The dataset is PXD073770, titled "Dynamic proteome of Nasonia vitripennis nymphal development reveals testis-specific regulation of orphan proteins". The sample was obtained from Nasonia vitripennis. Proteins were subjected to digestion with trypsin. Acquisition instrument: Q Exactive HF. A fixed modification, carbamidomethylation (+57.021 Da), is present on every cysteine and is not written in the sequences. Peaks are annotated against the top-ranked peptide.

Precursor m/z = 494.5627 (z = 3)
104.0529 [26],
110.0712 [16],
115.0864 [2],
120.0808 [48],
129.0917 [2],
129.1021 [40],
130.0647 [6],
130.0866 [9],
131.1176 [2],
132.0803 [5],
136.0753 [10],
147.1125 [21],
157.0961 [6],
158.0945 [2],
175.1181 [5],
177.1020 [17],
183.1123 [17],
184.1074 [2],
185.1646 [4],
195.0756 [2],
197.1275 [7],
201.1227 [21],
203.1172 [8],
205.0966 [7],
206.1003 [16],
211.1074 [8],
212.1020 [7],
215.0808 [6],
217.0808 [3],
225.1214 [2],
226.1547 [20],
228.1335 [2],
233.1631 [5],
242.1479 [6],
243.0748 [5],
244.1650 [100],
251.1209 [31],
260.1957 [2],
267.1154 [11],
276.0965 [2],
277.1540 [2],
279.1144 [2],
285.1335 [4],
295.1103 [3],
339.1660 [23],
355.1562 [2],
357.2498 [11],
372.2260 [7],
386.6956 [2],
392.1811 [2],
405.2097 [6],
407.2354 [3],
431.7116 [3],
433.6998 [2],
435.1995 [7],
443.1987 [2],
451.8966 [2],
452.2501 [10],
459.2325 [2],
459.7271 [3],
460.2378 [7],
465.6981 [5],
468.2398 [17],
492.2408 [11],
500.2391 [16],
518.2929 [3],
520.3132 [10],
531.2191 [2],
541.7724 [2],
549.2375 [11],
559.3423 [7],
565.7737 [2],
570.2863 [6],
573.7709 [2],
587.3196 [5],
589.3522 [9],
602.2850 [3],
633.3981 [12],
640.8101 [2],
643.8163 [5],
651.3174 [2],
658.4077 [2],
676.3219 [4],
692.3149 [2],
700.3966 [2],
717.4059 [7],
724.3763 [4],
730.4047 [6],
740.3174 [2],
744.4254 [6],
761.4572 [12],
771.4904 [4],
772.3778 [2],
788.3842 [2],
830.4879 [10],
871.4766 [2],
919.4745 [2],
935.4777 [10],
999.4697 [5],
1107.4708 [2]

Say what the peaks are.
y(1) 147.1125, y(2) 244.1650, y(3) 357.2498, y(5) 651.3174, y(6) 788.3842, y(8) 999.4697, y(8)^2+ 500.2391, y(9)^2+ 573.7709, y(10)^2+ 602.2850, b(2) 279.1144, y(1)-18 129.1021, y(1)-17 130.0866, y(2)-18 226.1547, y(5)-64 587.3196, y(6)-64 724.3763, y(7)-17^2+ 443.1987, y(8)-64 935.4777, y(8)-64^2+ 468.2398, y(9)-64^2+ 541.7724, y(10)-64^2+ 570.2863, a(2) 251.1209, M immonium 104.0529, H immonium 110.0712, F immonium 120.0808

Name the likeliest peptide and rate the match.
MFGFPNHM(ox)M(ox)LPK
Confidence: very high, 99%

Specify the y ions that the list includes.
y1, y2, y3, y5, y6, y8, y9 and y10.